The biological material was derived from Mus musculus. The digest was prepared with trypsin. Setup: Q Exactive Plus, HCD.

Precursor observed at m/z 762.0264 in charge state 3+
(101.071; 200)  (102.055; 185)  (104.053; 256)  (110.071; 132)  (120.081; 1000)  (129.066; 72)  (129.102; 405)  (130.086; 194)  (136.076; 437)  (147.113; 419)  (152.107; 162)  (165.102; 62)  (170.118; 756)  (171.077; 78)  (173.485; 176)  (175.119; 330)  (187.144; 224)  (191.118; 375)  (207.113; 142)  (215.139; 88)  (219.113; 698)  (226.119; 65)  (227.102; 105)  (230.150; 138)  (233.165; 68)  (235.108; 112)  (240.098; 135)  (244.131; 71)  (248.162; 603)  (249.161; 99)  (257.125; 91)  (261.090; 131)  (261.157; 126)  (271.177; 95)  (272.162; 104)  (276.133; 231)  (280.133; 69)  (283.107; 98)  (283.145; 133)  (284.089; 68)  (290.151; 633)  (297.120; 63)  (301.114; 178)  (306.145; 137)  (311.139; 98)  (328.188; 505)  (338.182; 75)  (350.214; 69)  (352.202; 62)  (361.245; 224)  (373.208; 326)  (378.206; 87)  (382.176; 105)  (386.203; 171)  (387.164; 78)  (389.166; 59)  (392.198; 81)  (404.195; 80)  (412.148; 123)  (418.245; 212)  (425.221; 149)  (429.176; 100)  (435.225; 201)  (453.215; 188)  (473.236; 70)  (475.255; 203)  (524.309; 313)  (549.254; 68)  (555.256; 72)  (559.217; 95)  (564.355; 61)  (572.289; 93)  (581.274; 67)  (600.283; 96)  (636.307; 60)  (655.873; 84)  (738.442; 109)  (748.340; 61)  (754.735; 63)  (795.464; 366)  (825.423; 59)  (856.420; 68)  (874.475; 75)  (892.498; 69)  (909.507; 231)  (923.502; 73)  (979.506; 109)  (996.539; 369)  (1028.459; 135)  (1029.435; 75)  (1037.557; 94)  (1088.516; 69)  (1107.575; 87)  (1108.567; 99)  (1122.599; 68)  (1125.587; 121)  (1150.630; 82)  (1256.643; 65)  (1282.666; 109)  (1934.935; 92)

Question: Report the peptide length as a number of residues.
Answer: Length: 19 residues.

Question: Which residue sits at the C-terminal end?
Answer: Lysine, i.e. K.

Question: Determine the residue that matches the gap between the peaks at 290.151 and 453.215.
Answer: Difference 163.064, in line with tyrosine (Y) (residue mass 163.063).

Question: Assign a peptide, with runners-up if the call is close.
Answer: FAAYFQQGDMESNGK(hib)YITK (90%)

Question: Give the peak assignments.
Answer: 101.07: immonium Q, 102.06: immonium E, 104.05: immonium M, 120.08: immonium F, 129.10: y1-H2O, 130.09: y1-NH3, 136.08: immonium Y, 147.11: y1, 187.14: internal IT-CO, 191.12: a2, 207.11: internal AY-CO, 215.14: internal IT, 219.11: b2, 230.15: y2-H2O, 235.11: internal AY, 248.16: y2, 257.13: internal QQ, 261.09: internal ME, 272.16: internal GK(hib), 276.13: internal FQ, 283.15: internal YF-CO, 290.15: b3, 301.11: internal QGD, 306.15: internal AAY, 311.14: internal YF, 361.25: y3, 378.21: internal K(hib)Y, 382.18: internal AYF, 386.20: internal NGK(hib), 404.20: internal FQQ, 425.22: a4, 429.18: internal QQGD, 435.23: internal GK(hib)Y, 453.22: b4, 473.24: internal SNGK(hib), 524.31: y4, 572.29: a5, 600.28: b5, 738.44: y5, 795.46: y6, 909.51: y7, 979.51: y8-NH3, 996.54: y8, 1028.46: b9, 1107.58: y9-H2O, 1125.59: y9

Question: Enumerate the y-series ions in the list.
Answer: y1, y2, y3, y4, y5, y6, y7, y8 and y9.

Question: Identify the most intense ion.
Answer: Assignment for m/z 120.081: immonium F, i.e. the immonium ion of phenylalanine.

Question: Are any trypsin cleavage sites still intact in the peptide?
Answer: There are none.

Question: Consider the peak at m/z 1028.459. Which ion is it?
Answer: The ion at m/z 1028.459 is b9, corresponding to the first 9 residues (FAAYFQQGD), charge 1+.